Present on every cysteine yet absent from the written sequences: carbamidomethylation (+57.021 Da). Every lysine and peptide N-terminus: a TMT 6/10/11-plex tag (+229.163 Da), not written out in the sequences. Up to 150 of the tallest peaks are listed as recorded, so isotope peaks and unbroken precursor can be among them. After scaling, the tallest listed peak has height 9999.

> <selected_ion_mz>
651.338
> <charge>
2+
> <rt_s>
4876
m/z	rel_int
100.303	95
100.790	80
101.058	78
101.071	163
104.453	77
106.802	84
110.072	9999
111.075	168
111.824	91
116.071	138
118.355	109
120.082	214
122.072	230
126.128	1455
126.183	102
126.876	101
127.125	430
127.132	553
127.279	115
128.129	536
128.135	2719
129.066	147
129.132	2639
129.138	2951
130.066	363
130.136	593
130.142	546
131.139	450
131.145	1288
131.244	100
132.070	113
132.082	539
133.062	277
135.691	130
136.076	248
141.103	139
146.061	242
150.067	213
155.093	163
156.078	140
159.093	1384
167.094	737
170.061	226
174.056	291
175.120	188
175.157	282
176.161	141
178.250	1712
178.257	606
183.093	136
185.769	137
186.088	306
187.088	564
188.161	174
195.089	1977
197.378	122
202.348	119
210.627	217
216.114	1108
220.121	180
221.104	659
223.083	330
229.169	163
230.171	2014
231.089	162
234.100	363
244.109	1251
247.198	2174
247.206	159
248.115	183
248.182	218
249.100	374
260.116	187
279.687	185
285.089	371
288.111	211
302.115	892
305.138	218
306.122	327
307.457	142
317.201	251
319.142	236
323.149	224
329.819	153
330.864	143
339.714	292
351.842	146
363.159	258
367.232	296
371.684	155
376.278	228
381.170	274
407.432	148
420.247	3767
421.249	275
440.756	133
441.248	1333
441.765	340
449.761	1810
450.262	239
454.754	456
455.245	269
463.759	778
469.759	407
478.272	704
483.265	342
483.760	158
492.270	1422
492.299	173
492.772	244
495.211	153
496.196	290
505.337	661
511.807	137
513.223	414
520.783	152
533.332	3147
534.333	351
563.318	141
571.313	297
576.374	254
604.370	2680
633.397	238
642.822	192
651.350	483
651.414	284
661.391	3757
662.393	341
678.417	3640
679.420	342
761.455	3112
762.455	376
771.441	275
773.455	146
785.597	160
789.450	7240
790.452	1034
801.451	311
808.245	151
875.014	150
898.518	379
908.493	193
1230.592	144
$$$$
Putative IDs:
  W(kyn)LAGQHGWN - 0.90
Modified residues: oxidation to kynurenine on W1
Formula: C57[13C]4H85N16[15N]O15
Monoisotopic mass: 1300.6516 Da
Matched intensity: 70%
Bond coverage: 8 of 8
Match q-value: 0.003
Species: Desulfitobacterium hafniense
Observed mass: 1300.661 Da
Fragment assignments: 101.071 is immonium Q, 110.072 is immonium H, 111.075 is immonium H isotope, 126.128 is reporter, 127.125 is reporter, 127.132 is reporter, 128.129 is reporter, 128.135 is reporter, 129.066 is int. AG, 129.132 is reporter, 129.138 is reporter, 130.136 is reporter, 130.142 is reporter, 131.139 is reporter, 131.145 is reporter, 133.062 is y(1), 159.093 is immonium W, 167.094 is int. HG-28, 186.088 is int. GQ, 195.089 is int. HG, 216.114 is int. GW-28, 230.171 is tag ion, 244.109 is int. GW, 302.115 is y(2)-17, 319.142 is y(2), 323.149 is int. GQH, 381.170 is int. HGW, 420.247 is b(1), 421.249 is b(1) isotope, 454.754 is b(6)-18^2+, 455.245 is b(6)-17^2+, 463.759 is b(6)^2+, 483.265 is b(7)-18^2+, 483.760 is b(7)-17^2+, 492.270 is b(7)^2+, 492.772 is b(7)^2+ isotope, 495.211 is y(4)-18, 496.196 is y(4)-17, 505.337 is a(2), 513.223 is y(4), 533.332 is b(2), 534.333 is b(2) isotope, 576.374 is a(3), 604.370 is b(3), 633.397 is a(4), 642.822 is precursor-17^2+, 661.391 is b(4), 662.393 is b(4) isotope, 761.455 is a(5), 762.455 is a(5) isotope, 771.441 is b(5)-18, 789.450 is b(5), 790.452 is b(5) isotope, 908.493 is b(6)-18

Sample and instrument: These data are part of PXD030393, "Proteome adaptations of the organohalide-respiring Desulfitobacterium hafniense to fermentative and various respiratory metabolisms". Derived from Desulfitobacterium hafniense DCB-2. The sample: strain: DCB-2; material: cells; extract: OFF-Gel peptide fraction; fraction: 09. The enzyme used for digestion was trypsin. MS instrument: Orbitrap Fusion Lumos | fragmentation: HCD.